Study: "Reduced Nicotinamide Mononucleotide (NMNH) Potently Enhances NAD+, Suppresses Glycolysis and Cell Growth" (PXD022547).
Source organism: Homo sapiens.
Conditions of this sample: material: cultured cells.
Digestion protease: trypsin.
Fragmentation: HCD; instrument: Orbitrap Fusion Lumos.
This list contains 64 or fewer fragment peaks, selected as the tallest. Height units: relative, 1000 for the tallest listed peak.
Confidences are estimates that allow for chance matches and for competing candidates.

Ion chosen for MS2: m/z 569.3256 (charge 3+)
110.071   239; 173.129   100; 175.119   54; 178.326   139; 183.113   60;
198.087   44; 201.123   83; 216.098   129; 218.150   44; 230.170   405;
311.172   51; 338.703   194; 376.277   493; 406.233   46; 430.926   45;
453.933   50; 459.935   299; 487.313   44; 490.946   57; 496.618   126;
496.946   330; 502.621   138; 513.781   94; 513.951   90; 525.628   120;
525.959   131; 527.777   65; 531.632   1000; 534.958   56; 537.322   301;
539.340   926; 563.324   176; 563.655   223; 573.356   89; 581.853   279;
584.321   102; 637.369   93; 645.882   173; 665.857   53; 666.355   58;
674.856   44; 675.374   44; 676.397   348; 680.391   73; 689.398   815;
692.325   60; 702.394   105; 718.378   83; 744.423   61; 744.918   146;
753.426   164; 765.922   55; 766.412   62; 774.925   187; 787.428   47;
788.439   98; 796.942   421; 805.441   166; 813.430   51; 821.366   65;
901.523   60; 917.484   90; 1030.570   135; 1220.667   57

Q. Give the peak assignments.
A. 110.071 = imm H, 173.129 = a_2+, 183.113 = b_2-H2O+, 198.087 = internal SQ-H2O, 201.123 = b_2+, 216.098 = internal SQ, 230.170 = whole tag, 311.172 = b_3-H2O+, 338.703 = y_3++, 376.277 = y_1+, 459.935 = y_7+++, 502.621 = y_8+++, 531.632 = y_9+++, 539.340 = y_2+, 563.324 = precursor-H2O+++, 563.655 = precursor-NH3+++, 573.356 = internal SQK[+229.1629], 581.853 = y_5++, 584.321 = b_8++, 637.369 = y_6-NH3++, 645.882 = y_6++, 665.857 = b_9++, 666.355 = b_9++ 13C, 676.397 = y_3+, 680.391 = y_7-H2O++, 689.398 = y_7++, 702.394 = internal SQK[+229.1629]E, 744.423 = y_8-H2O++, 744.918 = y_8-NH3++, 753.426 = y_8++, 787.428 = y_4-H2O+, 796.942 = y_9++, 805.441 = y_4+, 901.523 = b_6+, 1030.570 = b_7+

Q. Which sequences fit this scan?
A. ISQSQK[+229.1629]EHYK[+229.1629]
Confidence in the match: almost certain, 99%